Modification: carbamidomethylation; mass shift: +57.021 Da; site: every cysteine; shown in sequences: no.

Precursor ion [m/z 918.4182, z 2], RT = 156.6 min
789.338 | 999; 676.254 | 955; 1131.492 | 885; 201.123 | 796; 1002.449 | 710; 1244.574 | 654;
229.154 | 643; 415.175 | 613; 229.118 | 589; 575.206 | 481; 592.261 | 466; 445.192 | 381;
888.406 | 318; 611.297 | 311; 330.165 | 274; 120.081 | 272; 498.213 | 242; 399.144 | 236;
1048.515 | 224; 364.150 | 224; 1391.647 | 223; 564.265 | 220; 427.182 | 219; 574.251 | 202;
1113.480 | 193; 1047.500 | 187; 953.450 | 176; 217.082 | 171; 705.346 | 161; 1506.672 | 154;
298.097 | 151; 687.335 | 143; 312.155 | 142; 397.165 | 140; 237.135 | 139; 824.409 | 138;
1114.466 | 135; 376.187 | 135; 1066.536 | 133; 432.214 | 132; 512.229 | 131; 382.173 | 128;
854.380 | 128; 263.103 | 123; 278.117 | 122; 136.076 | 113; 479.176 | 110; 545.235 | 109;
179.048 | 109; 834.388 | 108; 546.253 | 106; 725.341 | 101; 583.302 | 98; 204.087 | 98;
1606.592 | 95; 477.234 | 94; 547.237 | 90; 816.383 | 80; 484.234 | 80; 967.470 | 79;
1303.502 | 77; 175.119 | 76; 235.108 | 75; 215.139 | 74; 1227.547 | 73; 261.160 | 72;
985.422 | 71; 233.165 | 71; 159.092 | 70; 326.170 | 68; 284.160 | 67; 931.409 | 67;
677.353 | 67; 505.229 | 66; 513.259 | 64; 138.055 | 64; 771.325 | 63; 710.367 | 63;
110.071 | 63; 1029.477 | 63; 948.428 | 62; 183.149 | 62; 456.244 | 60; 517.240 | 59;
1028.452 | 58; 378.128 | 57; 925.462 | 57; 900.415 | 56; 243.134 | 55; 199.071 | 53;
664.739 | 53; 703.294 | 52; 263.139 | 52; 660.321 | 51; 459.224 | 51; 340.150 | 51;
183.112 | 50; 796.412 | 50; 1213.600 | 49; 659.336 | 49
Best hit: DLTDFLENVLTCHVC
Posterior probability: 0.99
Elemental formula: C78H122N20O27S2; Calculated mass: 1834.8230 Da; Error: -0.6 ppm; Matched intensity: 75%; Bond coverage: 13 of 14; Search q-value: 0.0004; From protein: Collagen alpha-3(VI) chain (COL6A3, P12111); Observed mass: 1834.822 Da
Peak assignments:
ion	m/z
imm. H	110.071
imm. F	120.081
y1+	179.048
int(TD-H2O)	199.071
a2+	201.123
int(LT)	215.139
int(TD)	217.082
b2+	229.118
int(FL-CO)	233.165
int(DF-CO)	235.108
int(HV)	237.135
int(LE)	243.134
int(FL)	261.160
int(DF)	263.103
y2+	278.117
int(CH)	298.097
b3-H2O+	312.155
b3+	330.165
int(TDF)	364.150
int(DFL)	376.187
y3-H2O+	397.165
int(TCH)	399.144
y3+	415.175
b4-H2O+	427.182
b4+	445.192
int(LENV)	456.244
int(LTDF)	477.234
int(TCHV)	498.213
int(DFLE)	505.229
int(LTCH)	512.229
a5+	564.265
b5-H2O+	574.251
y4+	575.206
b5+	592.261
y5+	676.254
a6+	677.353
b6-H2O+	687.335
b6+	705.346
y6-H2O+	771.325
y6+	789.338
b7-H2O+	816.383
b7+	834.388
y7+	888.406
b8-NH3+	931.409
b8+	948.428
y8-NH3+	985.422
y8+	1002.449
b9+	1047.500
y9-H2O+	1113.480
y9-NH3+	1114.466
y9+	1131.492
y10-NH3+	1227.547
y10+	1244.574
y11+	1391.647
y12+	1506.672

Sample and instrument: Sample source (organism): Homo sapiens. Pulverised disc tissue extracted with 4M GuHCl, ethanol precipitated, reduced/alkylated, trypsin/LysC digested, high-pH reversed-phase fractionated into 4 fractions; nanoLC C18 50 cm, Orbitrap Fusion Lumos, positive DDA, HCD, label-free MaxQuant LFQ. Experimental condition: material: intervertebral disc; extract: 4M guanidine hydrochloride extract, tryptic peptides; fraction: high pH reversed-phase fraction 2. The protease here was trypsin. Setup: Orbitrap Fusion Lumos, HCD.